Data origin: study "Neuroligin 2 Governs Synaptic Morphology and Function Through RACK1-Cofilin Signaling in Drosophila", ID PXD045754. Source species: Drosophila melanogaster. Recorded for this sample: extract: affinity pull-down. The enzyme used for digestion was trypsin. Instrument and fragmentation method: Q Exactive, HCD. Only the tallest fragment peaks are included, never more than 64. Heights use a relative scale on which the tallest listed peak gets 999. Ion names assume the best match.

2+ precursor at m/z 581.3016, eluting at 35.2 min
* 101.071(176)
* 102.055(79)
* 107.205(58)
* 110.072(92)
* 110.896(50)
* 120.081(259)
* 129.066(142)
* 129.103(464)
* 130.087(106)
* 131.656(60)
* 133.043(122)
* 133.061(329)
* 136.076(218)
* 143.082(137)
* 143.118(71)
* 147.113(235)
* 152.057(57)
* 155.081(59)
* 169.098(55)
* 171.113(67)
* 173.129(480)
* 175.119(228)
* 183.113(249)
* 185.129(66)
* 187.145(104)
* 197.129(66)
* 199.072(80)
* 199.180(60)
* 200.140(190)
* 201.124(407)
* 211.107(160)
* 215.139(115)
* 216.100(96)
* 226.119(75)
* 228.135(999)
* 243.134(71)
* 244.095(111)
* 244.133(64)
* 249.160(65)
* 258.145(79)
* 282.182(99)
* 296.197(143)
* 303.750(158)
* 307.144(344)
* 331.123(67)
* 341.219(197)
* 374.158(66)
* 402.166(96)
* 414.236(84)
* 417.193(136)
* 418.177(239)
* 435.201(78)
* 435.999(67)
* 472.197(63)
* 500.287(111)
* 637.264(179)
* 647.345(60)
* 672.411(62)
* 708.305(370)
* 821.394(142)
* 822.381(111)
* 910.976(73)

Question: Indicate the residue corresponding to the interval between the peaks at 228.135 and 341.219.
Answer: The gap is 113.084, which matches leucine or isoleucine (L/I), residue mass 113.084.

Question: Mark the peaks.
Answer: 101.07 -> imm Q, 129.10 -> y1-H2O, 130.09 -> y1-NH3, 133.04 -> imm C(cam), 147.11 -> y1, 200.14 -> a2, 211.11 -> b2-NH3, 228.14 -> b2, 307.14 -> y2, 331.12 -> internal SDQ, 341.22 -> b3, 402.17 -> internal ASDQ, 417.19 -> y3-H2O, 418.18 -> y3-NH3, 435.20 -> y3, 637.26 -> y5, 708.31 -> y6

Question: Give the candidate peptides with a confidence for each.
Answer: INLIASDQC(cam)K (99%)

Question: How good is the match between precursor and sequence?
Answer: Error +2.3 ppm vs. calculated m/z 581.3003.

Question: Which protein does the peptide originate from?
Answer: Aldehyde oxidase 1 (AOX1, Q9VF53), residues 1091 to 1100.

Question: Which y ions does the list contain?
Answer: y1, y2, y3, y5 and y6.